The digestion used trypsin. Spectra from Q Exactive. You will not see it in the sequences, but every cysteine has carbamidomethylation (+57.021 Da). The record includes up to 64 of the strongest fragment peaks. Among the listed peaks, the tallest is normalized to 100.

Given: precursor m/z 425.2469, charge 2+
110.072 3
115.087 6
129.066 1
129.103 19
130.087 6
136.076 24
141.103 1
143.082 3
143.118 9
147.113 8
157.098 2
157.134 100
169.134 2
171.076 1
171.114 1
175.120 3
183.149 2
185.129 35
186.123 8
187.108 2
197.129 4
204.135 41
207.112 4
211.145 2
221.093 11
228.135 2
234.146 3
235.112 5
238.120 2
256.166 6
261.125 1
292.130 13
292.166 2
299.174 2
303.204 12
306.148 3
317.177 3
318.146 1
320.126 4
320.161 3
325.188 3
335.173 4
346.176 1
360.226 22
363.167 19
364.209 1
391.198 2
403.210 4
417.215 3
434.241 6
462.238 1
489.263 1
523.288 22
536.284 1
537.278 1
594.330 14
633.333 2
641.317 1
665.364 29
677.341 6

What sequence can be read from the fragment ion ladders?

The neutral mass of the precursor (m/z 425.2469, 2+) is 848.479 Da.

y series, read from the C-terminus, starting from water plus a proton (19.018):
y1 147.113: +128.095 = K
y2 204.135: +57.022 = G
y3 303.204: +99.069 = V
y4 360.226: +57.022 = G
y5 523.288: +163.062 = Y
y6 594.330: +71.042 = A
y7 665.364: +71.034 = A
The whole peptide (MH+) lies 184.12 above the last y ion, matching tentatively A + L/I, order unknown

b ladder, read from the N-terminal end, beginning with a proton (1.007):
b2 185.129: +184.122 = tentatively A + L/I, order unknown
b3 256.166: +71.037 = A

These singly charged ions give only part of the sequence: <184.122>AAYGVGK.

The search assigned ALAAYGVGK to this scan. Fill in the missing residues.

184.122: AL, 184.121 by calculation
Whole peptide: calculated 848.476 Da, measured 848.479.

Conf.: firm
Fragment annotation:
y1: 147.113
y2: 204.135
y3: 303.204
y4: 360.226
y5: 523.288
y6: 594.330
y7: 665.364
b2: 185.129
b3: 256.166
y1-H2O: 129.103
y1-NH3: 130.087
y2-H2O: 186.123
y2-NH3: 187.108
a2: 157.134
int(AA-CO): 115.087
int(AA): 143.082
int(GV): 157.098
int(YG): 221.093
int(AYG): 292.130
int(AAY): 306.148
int(YGV): 320.161
int(AAYG): 363.167
int(AYGV): 391.198
Imm-Y: 136.076